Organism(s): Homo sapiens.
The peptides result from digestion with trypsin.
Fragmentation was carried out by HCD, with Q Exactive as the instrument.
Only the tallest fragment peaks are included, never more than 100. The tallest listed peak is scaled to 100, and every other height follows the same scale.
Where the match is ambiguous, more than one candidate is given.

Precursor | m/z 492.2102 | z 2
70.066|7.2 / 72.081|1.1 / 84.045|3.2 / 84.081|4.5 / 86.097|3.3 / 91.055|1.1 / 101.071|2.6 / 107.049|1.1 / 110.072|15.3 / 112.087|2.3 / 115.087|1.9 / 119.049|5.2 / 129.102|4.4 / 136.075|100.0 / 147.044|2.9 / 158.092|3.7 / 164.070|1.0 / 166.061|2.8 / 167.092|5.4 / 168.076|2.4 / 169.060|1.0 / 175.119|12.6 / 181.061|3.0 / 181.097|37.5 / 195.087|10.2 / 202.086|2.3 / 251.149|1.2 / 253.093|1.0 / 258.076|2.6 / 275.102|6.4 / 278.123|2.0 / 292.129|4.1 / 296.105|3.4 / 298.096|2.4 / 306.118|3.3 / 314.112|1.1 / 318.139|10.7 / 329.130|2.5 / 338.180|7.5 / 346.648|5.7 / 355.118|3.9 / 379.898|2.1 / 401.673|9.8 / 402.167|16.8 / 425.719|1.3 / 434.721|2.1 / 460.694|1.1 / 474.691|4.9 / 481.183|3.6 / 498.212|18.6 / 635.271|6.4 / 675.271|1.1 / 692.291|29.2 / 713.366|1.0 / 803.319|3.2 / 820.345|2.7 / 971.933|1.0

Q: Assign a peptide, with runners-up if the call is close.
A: {"YQGHC[+57.0215]YR": "99%"}

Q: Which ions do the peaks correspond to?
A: 136.075 Imm-Y; 692.291 y5; 498.212 y3; 402.167 y6-NH3^2; 110.072 Imm-H; 175.119 y1; 318.139 y4^2; 195.087 internal-GH; 338.180 y2; 275.102 b2-NH3; 635.271 y4; 346.648 y5^2; 167.092 internal-GH-CO; 292.129 b2; 355.118 internal-GHC[+57.0215]; 158.092 y1-NH3; 481.183 y3-NH3; 803.319 y6-NH3; 84.045 Imm-Q-NH3; 820.345 y6; 101.071 Imm-Q; 298.096 internal-HC[+57.0215]; 112.087 Imm-R-NH3; 675.271 y5-NH3